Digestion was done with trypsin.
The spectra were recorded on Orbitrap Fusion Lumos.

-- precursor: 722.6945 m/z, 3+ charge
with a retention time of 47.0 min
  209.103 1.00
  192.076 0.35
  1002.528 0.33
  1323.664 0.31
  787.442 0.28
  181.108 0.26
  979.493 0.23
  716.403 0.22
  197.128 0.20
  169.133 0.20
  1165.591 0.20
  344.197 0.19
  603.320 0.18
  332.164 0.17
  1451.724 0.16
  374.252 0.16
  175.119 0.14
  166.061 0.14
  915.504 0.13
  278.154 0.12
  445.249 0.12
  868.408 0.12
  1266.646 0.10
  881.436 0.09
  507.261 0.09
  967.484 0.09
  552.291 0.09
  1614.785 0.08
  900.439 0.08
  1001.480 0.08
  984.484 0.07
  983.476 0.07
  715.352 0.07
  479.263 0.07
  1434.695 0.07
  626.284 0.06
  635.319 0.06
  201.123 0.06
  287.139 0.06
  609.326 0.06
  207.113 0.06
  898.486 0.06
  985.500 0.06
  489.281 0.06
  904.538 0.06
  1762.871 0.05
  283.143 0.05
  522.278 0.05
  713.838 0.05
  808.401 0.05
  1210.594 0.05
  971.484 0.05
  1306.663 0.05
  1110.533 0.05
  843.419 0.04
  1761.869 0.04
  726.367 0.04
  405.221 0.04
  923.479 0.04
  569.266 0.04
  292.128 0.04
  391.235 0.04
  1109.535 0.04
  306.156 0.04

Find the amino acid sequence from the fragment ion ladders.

Precursor at m/z 722.6945 and 3+, hence neutral mass 2165.062 Da.

y series, C-terminal end first, starting from the mass of water plus a proton (19.018):
y1 175.119: +156.101 = R
y3 374.252: +199.133 = a gap (could be A + K, in either order)
y4 489.281: +115.029 = D
y5 603.320: +114.039 = N
y6 716.403: +113.083 = L/I
y7 787.442: +71.039 = A
y8 915.504: +128.062 = Q
y9 1002.528: +87.024 = S
y10 1165.591: +163.063 = Y
y11 1266.646: +101.055 = T
y12 1323.664: +57.018 = G
y13 1451.724: +128.060 = Q
y14 1614.785: +163.061 = Y
y15 1761.869: +147.084 = F
Last y ion to MH+: 404.20 = residues not identified by this step

b fragments, read from the N-terminus, starting with one proton (1.007):
b2 209.103: +208.096 = a gap (could be A + H, in either order)
b3 306.156: +97.053 = P
b4 405.221: +99.065 = V
b5 552.291: +147.070 = F
b6 715.352: +163.061 = Y
b7 843.419: +128.067 = Q
b8 900.439: +57.020 = G
b9 1001.480: +101.041 = T

Putting the steps together: (208.096 Da)PVFYQGTYSQALND(199.133 Da)R. This is not a full sequence. L = Leu or Ile.

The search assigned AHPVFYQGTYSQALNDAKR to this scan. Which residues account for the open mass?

AH accounts for the 208.096 gap (calc. 208.096).
AK accounts for the 199.133 gap (calc. 199.132).
Its calculated mass is 2165.065 Da, and the precursor gives 2165.062.

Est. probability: 99%
Peak annotations:
169.13 → PV-CO internal
175.12 → y1
181.11 → a2
197.13 → PV internal
209.10 → b2
292.13 → YQ internal
306.16 → b3
344.20 → PVF internal
374.25 → y3
405.22 → b4
489.28 → y4
507.26 → PVFY internal
552.29 → b5
603.32 → y5
626.28 → b11²⁺
635.32 → PVFYQ internal
715.35 → b6
716.40 → y6
726.37 → y13²⁺
787.44 → y7
843.42 → b7
881.44 → y15²⁺
898.49 → y8-NH3
900.44 → b8
915.50 → y8
979.49 → y17²⁺
983.48 → b9-H2O
984.48 → b9-H2O iso1
985.50 → y9-NH3
1001.48 → b9
1002.53 → y9
1165.59 → y10
1266.65 → y11
1323.66 → y12
1434.70 → y13-NH3
1451.72 → y13
1614.79 → y14
1761.87 → y15
1762.87 → y15 iso1